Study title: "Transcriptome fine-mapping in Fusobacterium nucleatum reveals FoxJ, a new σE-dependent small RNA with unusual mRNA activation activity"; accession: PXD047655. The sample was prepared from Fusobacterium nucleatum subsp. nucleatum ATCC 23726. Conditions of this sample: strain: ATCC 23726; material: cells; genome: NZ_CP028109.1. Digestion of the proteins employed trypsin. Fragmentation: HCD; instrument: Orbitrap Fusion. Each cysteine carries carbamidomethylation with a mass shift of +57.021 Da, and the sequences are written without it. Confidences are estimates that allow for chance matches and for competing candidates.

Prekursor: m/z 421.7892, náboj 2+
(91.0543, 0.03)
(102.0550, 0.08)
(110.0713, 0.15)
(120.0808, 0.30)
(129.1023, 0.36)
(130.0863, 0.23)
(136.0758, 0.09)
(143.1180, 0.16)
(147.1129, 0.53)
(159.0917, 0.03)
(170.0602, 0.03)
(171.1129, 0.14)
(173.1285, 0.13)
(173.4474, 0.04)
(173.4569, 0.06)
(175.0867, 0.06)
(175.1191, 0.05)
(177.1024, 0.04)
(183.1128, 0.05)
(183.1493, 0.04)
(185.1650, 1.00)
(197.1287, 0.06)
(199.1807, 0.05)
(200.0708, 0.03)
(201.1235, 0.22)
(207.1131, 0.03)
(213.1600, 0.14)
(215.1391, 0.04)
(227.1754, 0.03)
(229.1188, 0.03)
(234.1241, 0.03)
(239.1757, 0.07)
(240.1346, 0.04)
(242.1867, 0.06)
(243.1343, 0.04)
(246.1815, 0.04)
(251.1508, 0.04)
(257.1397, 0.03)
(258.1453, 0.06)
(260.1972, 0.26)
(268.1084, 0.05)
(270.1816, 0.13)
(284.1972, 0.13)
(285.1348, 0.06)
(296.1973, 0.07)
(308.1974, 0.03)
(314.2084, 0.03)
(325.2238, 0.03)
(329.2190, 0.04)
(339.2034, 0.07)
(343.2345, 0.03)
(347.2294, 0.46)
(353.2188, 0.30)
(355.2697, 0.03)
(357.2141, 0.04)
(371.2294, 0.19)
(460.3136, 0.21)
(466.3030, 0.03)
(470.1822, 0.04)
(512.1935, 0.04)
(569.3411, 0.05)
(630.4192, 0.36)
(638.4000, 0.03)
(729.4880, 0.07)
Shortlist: {"LVGIISLK": 0.50, "LVGLISLK": 0.50}
Annotation (best match):
y1-H2O 129.1023
y1-NH3 130.0863
internal GI-CO 143.1180
y1 147.1129
internal GI 171.1129
internal IS-CO 173.1285
internal IS-H2O 183.1128
a2 185.1650
internal II-CO 199.1807
internal IS 201.1235
b2 213.1600
internal II 227.1754
a3 242.1867
y2 260.1972
b3 270.1816
internal GII 284.1972
internal IIS-H2O 296.1973
internal IIS 314.2084
y3-H2O 329.2190
y3 347.2294
internal GIIS 371.2294
y4 460.3136
y6 630.4192
y7 729.4880